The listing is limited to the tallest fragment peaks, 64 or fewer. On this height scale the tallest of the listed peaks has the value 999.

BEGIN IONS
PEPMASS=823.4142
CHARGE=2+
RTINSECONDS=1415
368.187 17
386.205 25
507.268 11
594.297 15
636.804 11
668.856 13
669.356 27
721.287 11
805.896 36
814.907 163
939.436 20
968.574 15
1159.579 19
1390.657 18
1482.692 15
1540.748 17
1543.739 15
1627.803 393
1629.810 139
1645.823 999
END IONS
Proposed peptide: QKETQD(-18.01)LLNSC(+57.02)TVK (25%); QKET(-18.01)QDLLNSC(+57.02)TVK (10%)
Localization is not certain.
Observed mass: 1644.814 Da
Assignments (first sequence): 368.19 b3-H2O; 386.21 b3; 507.27 y4; 594.30 y5; 814.91 prec-NH3 2+; 1159.58 y10; 1482.69 b13-NH3; 1645.82 prec

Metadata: Organism(s): Flavobacterium johnsoniae. The proteins underwent trypsin digestion. Acquisition instrument: timsTOF Pro.